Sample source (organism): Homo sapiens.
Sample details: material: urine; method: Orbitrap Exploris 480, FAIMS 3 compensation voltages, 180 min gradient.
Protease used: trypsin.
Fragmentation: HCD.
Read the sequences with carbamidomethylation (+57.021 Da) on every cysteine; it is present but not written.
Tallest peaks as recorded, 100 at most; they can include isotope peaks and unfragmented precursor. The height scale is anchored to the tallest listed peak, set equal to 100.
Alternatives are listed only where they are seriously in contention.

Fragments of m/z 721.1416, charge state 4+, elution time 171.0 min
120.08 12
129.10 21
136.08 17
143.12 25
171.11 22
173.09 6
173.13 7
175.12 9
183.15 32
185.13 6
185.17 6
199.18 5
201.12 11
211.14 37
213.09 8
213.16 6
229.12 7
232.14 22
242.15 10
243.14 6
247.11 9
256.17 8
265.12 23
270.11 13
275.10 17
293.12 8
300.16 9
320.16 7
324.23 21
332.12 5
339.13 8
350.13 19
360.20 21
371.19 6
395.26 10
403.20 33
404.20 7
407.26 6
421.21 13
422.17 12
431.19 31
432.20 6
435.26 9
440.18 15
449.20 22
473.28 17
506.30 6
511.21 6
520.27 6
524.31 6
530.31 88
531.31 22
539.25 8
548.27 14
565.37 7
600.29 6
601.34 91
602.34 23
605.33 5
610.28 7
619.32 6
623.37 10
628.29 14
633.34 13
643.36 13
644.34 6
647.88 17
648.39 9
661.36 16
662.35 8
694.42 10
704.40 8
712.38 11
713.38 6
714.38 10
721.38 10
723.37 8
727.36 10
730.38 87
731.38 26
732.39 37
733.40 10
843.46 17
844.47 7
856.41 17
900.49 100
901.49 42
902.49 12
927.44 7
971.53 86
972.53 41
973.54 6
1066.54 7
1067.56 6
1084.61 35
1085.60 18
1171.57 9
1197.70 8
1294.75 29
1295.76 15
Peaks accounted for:
175.12 → y1 +R
232.14 → y2 +G
360.20 → y3 +Q
473.28 → y4 +L
530.31 → y5 +G
601.34 → y6 +A
730.38 → y7 +E
843.46 → y8 +L
900.49 → y9 +G
971.53 → y10 +A
1084.61 → y11 +L
1197.70 → y12 +L
1294.75 → y13 +P
647.88 → y13++
293.12 → b2 +EY
350.13 → b3 +G
449.20 → b4 +V
548.27 → b5 +V
661.36 → b6 +L
732.39 → b7 +A
712.38 → y7-H2O
275.10 → b2-H2O
332.12 → b3-H2O
431.19 → b4-H2O
714.38 → b7-H2O
1171.57 → b12-H2O
265.12 → a2
421.21 → a4
704.40 → a7
143.12 → internal VA-CO
171.11 → internal VA
173.13 → internal TV-CO
183.15 → internal PL-CO
185.13 → internal LA
185.17 → internal VL-CO
201.12 → internal TV
211.14 → internal PL
213.09 → internal PD
213.16 → internal VL
229.12 → internal VE
242.15 → internal LQ
243.14 → internal LE
256.17 → internal GVV
270.11 → internal PDG
300.16 → internal AVE
320.16 → internal YGV
324.23 → internal PLL
371.19 → internal AGLE
395.26 → internal PLLA
565.37 → internal PLLAGL
136.08 → imm Y
432.20 → b4-H2O 13C
531.31 → y5 13C
602.34 → y6 13C
648.39 → y13++ 13C
731.38 → y7 13C
733.40 → b7 13C
844.47 → y8 13C
901.49 → y9 13C
902.49 → y9 13C2
972.53 → y10 13C
973.54 → y10 13C2
1085.60 → y11 13C
Interpretation: EYGVVLAPDGSTVAVEPLLAGLEAGLQGR
Confidence: 99%
Modifications: none
Error: +4.9 ppm
Share of listed intensity explained: 79%
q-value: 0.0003
From protein: N-acetylmuramoyl-L-alanine amidase (PGLYRP2, Q96PD5)
Protein positions: 107-135
Taxon: Homo sapiens